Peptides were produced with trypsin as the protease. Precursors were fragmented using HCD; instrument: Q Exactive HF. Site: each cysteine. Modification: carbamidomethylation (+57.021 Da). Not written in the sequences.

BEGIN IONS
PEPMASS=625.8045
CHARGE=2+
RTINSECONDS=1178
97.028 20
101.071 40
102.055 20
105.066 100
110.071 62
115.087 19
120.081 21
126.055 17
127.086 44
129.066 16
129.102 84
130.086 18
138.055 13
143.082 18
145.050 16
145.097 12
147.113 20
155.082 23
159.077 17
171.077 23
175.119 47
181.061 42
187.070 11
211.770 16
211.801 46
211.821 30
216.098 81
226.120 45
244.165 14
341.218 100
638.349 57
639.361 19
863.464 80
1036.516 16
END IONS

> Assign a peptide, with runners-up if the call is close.
SQGDPQPEAPPK
Confidence in the match: 99%
Alternatives: nothing close

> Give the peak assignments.
101.071,imm. Q
102.055,imm. E
129.102,y1-H2O
130.086,y1-NH3
147.113,y1
216.098,b2
244.165,y2
341.218,y3
638.349,y6
863.464,y8